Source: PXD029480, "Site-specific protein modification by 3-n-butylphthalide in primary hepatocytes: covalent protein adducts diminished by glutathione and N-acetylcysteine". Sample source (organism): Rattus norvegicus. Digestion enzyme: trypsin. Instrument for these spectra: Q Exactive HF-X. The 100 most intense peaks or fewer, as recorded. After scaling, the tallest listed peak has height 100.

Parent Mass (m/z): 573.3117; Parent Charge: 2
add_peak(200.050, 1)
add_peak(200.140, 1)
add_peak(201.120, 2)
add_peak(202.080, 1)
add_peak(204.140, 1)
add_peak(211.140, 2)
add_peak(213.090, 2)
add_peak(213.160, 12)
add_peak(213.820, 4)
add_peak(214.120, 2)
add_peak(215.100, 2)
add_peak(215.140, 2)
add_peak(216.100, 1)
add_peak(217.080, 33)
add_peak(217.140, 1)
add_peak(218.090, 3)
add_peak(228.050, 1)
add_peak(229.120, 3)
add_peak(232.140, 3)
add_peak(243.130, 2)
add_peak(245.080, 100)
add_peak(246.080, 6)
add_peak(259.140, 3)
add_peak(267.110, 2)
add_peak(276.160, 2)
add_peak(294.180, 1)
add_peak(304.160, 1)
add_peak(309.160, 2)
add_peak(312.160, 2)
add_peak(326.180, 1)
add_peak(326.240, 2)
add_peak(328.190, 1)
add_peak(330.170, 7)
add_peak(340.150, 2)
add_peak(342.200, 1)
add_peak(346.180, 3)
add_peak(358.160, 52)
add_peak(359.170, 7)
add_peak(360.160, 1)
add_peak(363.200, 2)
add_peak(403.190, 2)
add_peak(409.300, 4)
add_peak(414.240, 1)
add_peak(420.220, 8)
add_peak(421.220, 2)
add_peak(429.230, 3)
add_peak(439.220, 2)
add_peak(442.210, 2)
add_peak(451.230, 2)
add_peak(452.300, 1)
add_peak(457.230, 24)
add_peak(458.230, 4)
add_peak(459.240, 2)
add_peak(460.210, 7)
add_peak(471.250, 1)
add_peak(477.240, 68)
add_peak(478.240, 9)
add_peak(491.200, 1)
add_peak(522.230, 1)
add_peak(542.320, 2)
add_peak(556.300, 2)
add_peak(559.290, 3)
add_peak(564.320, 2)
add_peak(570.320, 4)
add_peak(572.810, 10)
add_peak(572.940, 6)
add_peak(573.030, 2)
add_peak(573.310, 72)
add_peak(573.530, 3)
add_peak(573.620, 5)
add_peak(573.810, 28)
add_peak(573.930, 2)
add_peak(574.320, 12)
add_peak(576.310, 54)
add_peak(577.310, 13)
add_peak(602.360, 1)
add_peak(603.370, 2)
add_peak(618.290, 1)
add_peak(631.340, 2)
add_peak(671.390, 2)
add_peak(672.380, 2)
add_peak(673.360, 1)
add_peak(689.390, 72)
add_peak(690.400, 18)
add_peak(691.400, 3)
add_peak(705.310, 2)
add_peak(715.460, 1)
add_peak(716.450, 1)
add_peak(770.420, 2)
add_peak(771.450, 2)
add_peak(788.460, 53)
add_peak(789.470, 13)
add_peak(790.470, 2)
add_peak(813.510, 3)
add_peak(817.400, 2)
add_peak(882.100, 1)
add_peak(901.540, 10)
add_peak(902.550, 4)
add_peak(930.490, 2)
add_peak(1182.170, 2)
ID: DEIVLVGGSTR - secure
Mods: none
Precursor mass error: +0.0 ppm
Intensity explained: 80%
Cleavages seen: 7 of 10
Protein match: Endoplasmic reticulum chaperone BiP (Hspa5, P06761)
Position in protein: 357-367
Order taken from the database: D1-E2, S9-R11
Ions assigned: {"363.200": "y3 +STR", "420.220": "y4 +G", "477.240": "y5 +G", "576.310": "y6 +V", "689.390": "y7 +L", "788.460": "y8 +V", "901.540": "y9 +I", "245.080": "b2 +DE", "358.160": "b3 +I", "457.230": "b4 +V", "570.320": "b5 +L", "259.140": "y2-NH3", "403.190": "y4-NH3", "459.240": "y5-H2O", "460.210": "y5-NH3", "559.290": "y6-NH3", "671.390": "y7-H2O", "672.380": "y7-NH3", "771.450": "y8-NH3", "340.150": "b3-H2O", "439.220": "b4-H2O", "217.080": "a2", "330.170": "a3", "542.320": "a5", "573.310": "precursor(2+)", "202.080": "int. GGS", "213.160": "int. IV", "214.120": "int. VGG", "342.200": "int. EIV", "421.220": "y4 M+1", "458.230": "b4 M+1", "478.240": "y5 M+1", "573.810": "precursor(2+) M+1", "577.310": "y6 M+1", "789.470": "y8 M+1", "790.470": "y8 M+2", "902.550": "y9 M+1"}